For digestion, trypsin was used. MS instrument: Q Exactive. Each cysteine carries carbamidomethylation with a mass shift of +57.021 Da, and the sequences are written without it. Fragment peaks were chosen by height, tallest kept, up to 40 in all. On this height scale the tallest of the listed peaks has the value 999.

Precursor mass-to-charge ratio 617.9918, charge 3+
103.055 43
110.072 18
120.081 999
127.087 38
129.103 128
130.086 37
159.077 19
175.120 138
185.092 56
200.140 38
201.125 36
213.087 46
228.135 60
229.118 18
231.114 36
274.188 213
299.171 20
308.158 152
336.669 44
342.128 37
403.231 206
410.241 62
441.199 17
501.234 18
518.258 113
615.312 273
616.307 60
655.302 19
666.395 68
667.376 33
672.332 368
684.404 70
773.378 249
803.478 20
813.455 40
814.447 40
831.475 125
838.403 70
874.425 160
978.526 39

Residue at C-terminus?
It is arginine (R).

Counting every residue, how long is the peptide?
Its length is 17 residues.

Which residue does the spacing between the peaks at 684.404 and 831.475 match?
The difference is 147.071, which corresponds to phenylalanine (F), residue mass 147.068.

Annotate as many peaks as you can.
F immonium at 120.08, int(TG) at 159.08, y(1) at 175.12, int(PD-28) at 185.09, b(2) at 200.14, int(EV-28) at 201.13, int(PD) at 213.09, int(LN) at 228.14, int(EV) at 229.12, y(2) at 274.19, int(ALN) at 299.17, y(5)(2+) at 308.16, y(6)(2+) at 336.67, int(PDE) at 342.13, y(3) at 403.23, b(4)-17 at 410.24, int(PDEV) at 441.20, y(4)-17 at 501.23, y(4) at 518.26, y(5) at 615.31, y(6)-17 at 655.30, b(7)-18 at 666.40, b(7)-17 at 667.38, y(6) at 672.33, b(7) at 684.40, y(7) at 773.38, a(8) at 803.48, b(8)-18 at 813.46, b(8)-17 at 814.45, b(8) at 831.48, y(8) at 874.43

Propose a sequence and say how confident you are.
KALNLGSFFTTGPDEVR [firm]

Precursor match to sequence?
Since the calculated m/z is 617.9915, the error works out to +0.5 ppm.

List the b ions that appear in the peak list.
b2, b7 and b8.